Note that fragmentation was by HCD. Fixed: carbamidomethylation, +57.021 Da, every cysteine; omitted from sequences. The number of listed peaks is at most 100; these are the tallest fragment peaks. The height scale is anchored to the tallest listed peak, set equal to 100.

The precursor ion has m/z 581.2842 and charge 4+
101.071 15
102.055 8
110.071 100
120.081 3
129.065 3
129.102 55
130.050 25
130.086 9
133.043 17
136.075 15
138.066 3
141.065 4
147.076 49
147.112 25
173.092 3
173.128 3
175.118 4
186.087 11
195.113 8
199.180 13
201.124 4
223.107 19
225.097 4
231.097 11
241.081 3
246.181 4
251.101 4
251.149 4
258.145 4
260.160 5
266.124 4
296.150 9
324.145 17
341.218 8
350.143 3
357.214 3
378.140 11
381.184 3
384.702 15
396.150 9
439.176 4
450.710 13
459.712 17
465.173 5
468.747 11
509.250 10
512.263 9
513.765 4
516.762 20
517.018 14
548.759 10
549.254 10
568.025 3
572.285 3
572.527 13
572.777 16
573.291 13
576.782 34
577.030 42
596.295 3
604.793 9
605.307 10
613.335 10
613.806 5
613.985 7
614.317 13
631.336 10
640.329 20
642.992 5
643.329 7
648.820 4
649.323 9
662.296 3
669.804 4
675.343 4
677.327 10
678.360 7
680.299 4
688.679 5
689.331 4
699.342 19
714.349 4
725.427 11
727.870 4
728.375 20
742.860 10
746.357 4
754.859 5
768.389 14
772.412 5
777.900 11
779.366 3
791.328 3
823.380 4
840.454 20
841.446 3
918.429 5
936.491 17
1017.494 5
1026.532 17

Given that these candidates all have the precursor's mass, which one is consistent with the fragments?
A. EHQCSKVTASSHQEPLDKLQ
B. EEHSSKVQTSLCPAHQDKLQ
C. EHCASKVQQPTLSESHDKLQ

Answer: B (EEHSSKVQTSLCPAHQDKLQ).

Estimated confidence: 99%
Annotated peaks:
m/z 147.076: y1+
m/z 260.160: y2+
m/z 631.336: y5+
m/z 768.389: y6+
m/z 384.702: y6++
m/z 936.491: y8+
m/z 468.747: y8++
m/z 548.759: y9++
m/z 605.307: y10++
m/z 648.820: y11++
m/z 699.342: y12++
m/z 509.250: y13+++
m/z 613.985: y16+++
m/z 642.992: y17+++
m/z 688.679: y18+++
m/z 516.762: y18++++
m/z 396.150: b3+
m/z 613.806: b11++
m/z 129.065: y1-H2O+
m/z 130.050: y1-NH3+
m/z 613.335: y5-H2O+
m/z 614.317: y5-NH3+
m/z 596.295: y10-H2O++
m/z 754.859: y13-NH3++
m/z 241.081: b2-H2O+
m/z 378.140: b3-H2O+
m/z 465.173: b4-H2O+
m/z 680.299: b6-H2O+
m/z 779.366: b7-H2O+
m/z 604.793: b11-H2O++
m/z 102.055: a1+
m/z 231.097: a2+
m/z 576.782: precursor-H2O++++
m/z 577.030: precursor-NH3++++
m/z 173.128: int SL-CO
m/z 201.124: int SL
m/z 225.097: int HS
m/z 266.124: int HQ
m/z 357.214: int DKL
m/z 101.071: immonium Q
m/z 110.071: immonium H
m/z 133.043: immonium C(cam)
m/z 517.018: y18++++ M+1
m/z 643.329: y17+++ M+1